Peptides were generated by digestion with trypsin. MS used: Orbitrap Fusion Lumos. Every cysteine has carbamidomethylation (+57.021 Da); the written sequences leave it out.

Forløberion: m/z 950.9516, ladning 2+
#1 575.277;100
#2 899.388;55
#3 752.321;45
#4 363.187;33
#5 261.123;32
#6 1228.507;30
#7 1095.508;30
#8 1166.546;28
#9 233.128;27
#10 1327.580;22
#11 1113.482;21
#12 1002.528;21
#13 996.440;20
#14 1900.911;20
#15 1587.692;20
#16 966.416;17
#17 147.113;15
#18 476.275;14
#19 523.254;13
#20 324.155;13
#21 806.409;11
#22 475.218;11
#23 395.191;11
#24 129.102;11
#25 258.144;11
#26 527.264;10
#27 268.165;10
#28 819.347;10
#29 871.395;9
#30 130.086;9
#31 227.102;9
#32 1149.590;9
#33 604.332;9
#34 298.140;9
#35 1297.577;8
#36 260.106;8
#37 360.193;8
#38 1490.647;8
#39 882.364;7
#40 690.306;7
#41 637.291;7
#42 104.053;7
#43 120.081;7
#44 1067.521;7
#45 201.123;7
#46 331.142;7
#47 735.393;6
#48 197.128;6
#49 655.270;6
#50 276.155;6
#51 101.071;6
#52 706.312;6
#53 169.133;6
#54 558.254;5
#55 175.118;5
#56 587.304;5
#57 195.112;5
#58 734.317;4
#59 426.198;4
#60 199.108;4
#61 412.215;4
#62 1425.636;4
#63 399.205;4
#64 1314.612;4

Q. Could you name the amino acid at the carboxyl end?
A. It is arginine (R).

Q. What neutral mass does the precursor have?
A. 1899.889 Da. Working: subtract the proton mass 1.00728 from the m/z, then multiply by 2.

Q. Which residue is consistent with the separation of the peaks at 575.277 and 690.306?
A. Measured gap 115.029 versus residue mass 115.027: a match to aspartate (D).

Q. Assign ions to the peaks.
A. 120.081 immonium F, 175.118 y1, 201.123 b2, 360.193 int(PYV), 475.218 int(PYVD), 558.254 y5-NH3, 575.277 y5, 690.306 y6, 819.347 y7, 966.416 y8, 1113.482 y9, 1228.507 y10, 1327.580 y11, 1490.647 y12, 1587.692 y13

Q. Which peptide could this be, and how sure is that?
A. ISIPYVDFFEDPSSER (confidence 99%)